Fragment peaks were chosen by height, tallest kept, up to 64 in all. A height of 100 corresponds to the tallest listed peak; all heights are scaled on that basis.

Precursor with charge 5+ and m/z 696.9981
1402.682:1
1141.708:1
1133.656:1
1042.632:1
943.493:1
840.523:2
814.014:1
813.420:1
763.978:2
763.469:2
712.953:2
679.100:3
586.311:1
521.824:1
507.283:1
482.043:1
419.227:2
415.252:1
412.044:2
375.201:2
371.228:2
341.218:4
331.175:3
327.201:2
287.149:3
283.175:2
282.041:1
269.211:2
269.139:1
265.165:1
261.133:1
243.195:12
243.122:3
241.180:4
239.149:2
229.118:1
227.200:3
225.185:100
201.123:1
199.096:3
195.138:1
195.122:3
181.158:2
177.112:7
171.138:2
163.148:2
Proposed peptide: IDIPANRYDLLC(cam)LEGLVTGLLVFQGKLKPPK
Confidence: probable
Modified residues: carbamidomethylation on C12; Calculated monoisotopic mass: 3479.9578 Da; Matched intensity: 8%; Bonds covered: 8 of 30; Taxon: Drosophila melanogaster; Residues the ladder does not order: I1-D2, I3-Y8, D9-L10, L11-V17, G19-L21, F23-K28, P29-K31
Labelled peaks: 341.218: y3 | 712.953: y13(2+) | 763.469: y14(2+) | 229.118: b2 | 1141.708: y10 | 521.824: y9(2+) | 1042.632: y9 | 943.493: b8 | 586.311: b10(2+) | 201.123: a2

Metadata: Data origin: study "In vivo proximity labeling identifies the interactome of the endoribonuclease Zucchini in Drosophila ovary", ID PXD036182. Origin (species): Drosophila melanogaster. Sample details: material: ovary; extract: streptavidin-enriched biotinylated peptides. Digestion protease: trypsin. Spectra were acquired by HCD fragmentation; the instrument was Orbitrap Eclipse.